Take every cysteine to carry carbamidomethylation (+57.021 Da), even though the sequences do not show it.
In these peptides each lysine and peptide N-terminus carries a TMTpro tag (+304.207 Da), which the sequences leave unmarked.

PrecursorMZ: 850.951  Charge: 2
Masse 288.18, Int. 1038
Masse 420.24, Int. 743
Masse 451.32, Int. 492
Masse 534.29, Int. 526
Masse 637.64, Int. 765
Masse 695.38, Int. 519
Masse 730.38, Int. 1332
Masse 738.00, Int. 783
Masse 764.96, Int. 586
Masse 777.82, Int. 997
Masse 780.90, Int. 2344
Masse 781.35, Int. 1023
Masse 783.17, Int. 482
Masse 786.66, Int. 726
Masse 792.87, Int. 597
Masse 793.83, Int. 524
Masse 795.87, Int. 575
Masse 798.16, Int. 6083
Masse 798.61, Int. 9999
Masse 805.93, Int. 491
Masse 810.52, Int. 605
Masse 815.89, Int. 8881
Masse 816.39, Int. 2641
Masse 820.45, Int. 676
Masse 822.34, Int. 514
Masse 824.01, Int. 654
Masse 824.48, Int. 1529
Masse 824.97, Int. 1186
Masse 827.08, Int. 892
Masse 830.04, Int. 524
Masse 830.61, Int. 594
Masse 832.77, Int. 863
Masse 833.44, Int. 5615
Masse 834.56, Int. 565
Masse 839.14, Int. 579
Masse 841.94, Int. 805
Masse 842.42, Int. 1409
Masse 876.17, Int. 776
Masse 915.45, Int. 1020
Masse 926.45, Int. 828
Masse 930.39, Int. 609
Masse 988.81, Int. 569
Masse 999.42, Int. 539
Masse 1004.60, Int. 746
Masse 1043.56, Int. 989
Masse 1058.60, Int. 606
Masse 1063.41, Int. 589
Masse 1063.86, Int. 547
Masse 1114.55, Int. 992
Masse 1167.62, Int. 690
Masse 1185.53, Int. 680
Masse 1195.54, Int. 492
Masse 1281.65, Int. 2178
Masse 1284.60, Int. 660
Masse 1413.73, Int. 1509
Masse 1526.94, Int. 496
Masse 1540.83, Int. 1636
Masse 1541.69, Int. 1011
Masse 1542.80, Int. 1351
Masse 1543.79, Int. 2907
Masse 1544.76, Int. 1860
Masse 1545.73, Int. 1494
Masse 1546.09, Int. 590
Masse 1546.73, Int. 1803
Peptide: DNYFAQAAVEIR (highly likely, 90%)
Monoisotopic mass: 1699.8854 Da | Matched intensity: 17% | Bonds covered: 9 of 11 | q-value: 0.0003 | Organism: Streptomyces formicae | Order taken from the database: F4-A5, I11-R12
Fragment matches:
288.18 → y2
420.24 → b1
534.29 → b2
816.39 → a4
841.94 → parent-H2O^2
915.45 → b5
1004.60 → y9
1043.56 → b6
1114.55 → b7
1185.53 → b8
1281.65 → y11
1284.60 → b9
1413.73 → b10

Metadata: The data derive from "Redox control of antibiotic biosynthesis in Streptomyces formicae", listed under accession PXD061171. The sample was obtained from Streptomyces formicae. Conditions of this sample: material: whole-cell biomass; medium: SFM agar; time: 5 days growth. Cleavage enzyme: trypsin. MS/MS on Orbitrap Eclipse, fragmentation by CID. The fragment scans are low resolution (about ±0.5 m/z).